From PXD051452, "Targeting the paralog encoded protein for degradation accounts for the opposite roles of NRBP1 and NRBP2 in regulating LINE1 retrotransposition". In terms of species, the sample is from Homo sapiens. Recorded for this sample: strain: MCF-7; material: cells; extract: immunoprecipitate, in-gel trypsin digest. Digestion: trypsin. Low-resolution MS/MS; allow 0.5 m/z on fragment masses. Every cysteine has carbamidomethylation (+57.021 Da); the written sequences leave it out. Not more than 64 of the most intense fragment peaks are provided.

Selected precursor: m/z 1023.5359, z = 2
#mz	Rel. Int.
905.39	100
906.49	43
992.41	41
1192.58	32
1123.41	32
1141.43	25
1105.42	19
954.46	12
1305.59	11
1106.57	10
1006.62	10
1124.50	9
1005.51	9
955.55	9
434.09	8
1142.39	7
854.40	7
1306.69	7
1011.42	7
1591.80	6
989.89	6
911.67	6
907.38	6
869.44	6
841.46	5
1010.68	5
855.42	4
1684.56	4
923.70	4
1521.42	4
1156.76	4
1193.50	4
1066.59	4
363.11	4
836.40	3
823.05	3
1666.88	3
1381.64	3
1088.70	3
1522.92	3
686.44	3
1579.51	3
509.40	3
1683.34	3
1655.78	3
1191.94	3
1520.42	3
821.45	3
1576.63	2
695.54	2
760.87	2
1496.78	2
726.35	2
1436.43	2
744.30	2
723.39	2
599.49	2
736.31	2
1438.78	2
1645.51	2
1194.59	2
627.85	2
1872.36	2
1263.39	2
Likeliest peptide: VQVQASQLSSLPQM[Oxidation]VASTR
Chance of being right: 0.99
Competing matches: n/a
Modified residues: oxidation on M14; Molecular formula: C85H148N26O30S; Precursor mass error: -0.1 ppm; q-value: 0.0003; Protein match: E1A-binding protein p400 (EP400, Q96L91); Location: 667-685; Taxon: Homo sapiens; Precursor neutral mass: 2045.057 Da; Residues the ladder does not order: V1-Q4, S6-Q7, S10-L11, P12-V15, S17-R19
Assigned peaks: y3+ at 363.11, y4+ at 434.09, b7-H2O+ at 723.39, y14++ at 760.87, b8-H2O+ at 836.40, b8+ at 854.40, b8+ isotope at 855.42, y8+ at 905.39, y8+ isotope at 906.49, b10-NH3+ at 1011.42, y10+ at 1105.42, y10+ isotope at 1106.57, b11-H2O+ at 1123.41, b11+ at 1141.43, b11+ isotope at 1142.39, y11+ at 1192.58, y11+ isotope at 1193.50, y12+ at 1305.59, y12+ isotope at 1306.69, b14-NH3+ at 1496.78, y15+ at 1591.80, a16+ at 1655.78, b16-NH3+ at 1666.88